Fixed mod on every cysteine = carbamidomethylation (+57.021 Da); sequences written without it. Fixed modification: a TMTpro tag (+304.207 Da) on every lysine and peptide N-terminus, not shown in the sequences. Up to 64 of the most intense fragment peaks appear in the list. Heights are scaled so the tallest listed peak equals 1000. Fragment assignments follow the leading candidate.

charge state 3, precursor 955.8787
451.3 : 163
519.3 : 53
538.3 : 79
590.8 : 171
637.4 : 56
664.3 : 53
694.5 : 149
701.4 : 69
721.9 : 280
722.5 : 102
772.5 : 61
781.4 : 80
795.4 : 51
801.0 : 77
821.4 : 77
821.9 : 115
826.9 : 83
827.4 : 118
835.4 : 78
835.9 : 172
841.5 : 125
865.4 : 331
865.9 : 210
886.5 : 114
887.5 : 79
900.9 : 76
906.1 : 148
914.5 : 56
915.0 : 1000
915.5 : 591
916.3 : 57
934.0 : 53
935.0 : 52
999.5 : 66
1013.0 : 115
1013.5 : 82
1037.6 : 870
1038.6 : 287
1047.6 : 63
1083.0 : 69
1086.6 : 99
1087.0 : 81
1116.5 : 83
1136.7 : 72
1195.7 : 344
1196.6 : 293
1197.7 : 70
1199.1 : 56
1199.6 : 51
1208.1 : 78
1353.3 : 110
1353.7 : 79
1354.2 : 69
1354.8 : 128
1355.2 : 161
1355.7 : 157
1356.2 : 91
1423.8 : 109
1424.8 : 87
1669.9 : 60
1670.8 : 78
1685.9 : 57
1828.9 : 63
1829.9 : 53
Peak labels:
y_1 +K	451.3
y_3 +SV	637.4
y_4 +G	694.5
y_5 +F	841.5
y_7 +PV	1037.6
y_7(2+)	519.3
y_8 +V	1136.7
y_11 +GTE	1423.8
y_13 +FD	1685.9
y_14(2+) +D	900.9
b_6(2+)	590.8
b_7(2+) +F	664.3
b_8(2+) +D	721.9
b_10(2+) +GT	801.0
b_11(2+) +E	865.4
b_12 +V	1828.9
b_12(2+)	915.0
b_14(2+) +PV	1013.0
b_15(2+) +F	1086.6
b_5-H2O	1047.6
b_12-H2O(2+)	906.1
y_7 13C	1038.6
b_12 13C	1829.9
Candidate: AGTKVDFDGTEVPVFGSVK
Reliability: 99%
Other contenders: none
Mods: only the fixed ones
Calculated mass: 2864.6105 Da
Mass error: +1.3 ppm
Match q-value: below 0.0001
Protein match: Succinate--CoA ligase [ADP-forming] subunit alpha (sucD, A0A291QEC2)
Species: Streptomyces formicae
Measured neutral mass: 2864.614 Da

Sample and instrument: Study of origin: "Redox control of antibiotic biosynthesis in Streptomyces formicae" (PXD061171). The sample was sourced from Streptomyces formicae. Conditions of this sample: material: whole-cell biomass; medium: SFM agar; time: 5 days growth. enzyme=trypsin. Instrument used: Orbitrap Eclipse. Fragmentation used: CID. The fragment scans are low resolution (about ±0.5 m/z).